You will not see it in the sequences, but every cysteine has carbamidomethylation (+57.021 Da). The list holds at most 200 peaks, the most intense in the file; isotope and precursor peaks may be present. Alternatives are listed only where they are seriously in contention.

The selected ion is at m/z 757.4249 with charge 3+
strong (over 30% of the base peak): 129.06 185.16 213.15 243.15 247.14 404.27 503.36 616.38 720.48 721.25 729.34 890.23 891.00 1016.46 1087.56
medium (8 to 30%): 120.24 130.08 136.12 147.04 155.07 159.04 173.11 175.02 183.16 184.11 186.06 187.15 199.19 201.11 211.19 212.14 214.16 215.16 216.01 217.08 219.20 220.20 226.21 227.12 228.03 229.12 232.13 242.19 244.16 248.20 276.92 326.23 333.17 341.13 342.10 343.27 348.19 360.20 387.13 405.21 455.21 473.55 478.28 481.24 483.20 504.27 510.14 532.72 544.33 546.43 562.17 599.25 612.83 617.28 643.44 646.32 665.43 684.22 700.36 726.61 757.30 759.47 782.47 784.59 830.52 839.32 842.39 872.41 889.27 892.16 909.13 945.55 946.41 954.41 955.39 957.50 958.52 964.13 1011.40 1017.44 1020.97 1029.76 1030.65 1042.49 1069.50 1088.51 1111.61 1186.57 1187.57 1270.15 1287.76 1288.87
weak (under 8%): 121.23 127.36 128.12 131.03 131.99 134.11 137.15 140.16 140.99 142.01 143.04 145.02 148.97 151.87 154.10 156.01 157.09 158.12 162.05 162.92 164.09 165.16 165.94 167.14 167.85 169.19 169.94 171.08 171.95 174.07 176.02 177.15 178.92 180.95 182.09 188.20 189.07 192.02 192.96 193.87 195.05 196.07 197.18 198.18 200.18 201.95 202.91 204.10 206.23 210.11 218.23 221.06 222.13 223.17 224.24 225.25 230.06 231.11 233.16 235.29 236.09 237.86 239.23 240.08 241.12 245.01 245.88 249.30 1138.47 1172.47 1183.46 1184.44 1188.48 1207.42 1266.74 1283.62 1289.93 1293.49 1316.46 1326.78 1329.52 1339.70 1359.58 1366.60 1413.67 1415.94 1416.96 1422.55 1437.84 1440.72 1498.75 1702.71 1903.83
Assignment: IVLELDDGKTVAADTLLVATGR
Reliability: 0.99
Close rivals: none found
Calculated mass: 2269.2529 Da
Intensity explained: 37%
Backbone bonds with an ion: 17 of 21
Measured neutral mass: 2269.253 Da
Residues whose order the peaks leave open: I1-V2, L5-G8
Peak labels: 157.09 (y1-H2O); 167.14 (y3++); 175.02 (y1); 185.16 (a2); 195.05 (b2-H2O); 213.15 (b2); 215.16 (y2-NH3); 232.13 (y2); 326.23 (b3); 333.17 (y3); 387.13 (y4-NH3); 404.27 (y4); 405.21 (y4 13C); 455.21 (b4); 503.36 (y5); 504.27 (y5 13C); 544.33 (y11++); 599.25 (y6-NH3); 616.38 (y6); 617.28 (y6 13C); 665.43 (b6-H2O); 729.34 (y7); 830.52 (y8); 945.55 (y9); 946.41 (y9 13C); 1016.46 (y10); 1017.44 (y10 13C); 1029.76 (y20++); 1087.56 (y11); 1088.51 (y11 13C); 1183.46 (b11); 1186.57 (y12); 1287.76 (y13); 1288.87 (y13 13C); 1415.94 (y14); 1440.72 (b14)

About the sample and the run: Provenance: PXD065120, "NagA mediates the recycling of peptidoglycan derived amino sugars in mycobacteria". Material from Mycolicibacterium smegmatis was analysed. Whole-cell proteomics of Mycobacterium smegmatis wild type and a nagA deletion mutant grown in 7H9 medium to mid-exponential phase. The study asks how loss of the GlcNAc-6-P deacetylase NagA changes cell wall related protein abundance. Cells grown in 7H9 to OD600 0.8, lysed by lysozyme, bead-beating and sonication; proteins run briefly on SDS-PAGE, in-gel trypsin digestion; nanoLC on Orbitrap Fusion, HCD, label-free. Recorded for this sample: material: whole cells; medium: Middlebrook 7H9; time: mid-exponential phase (OD600 0.8); genotype: nagA deletion mutant. The protein sample was treated with trypsin for digestion. Run on Orbitrap Fusion. Fragment tolerance: 0.5 m/z.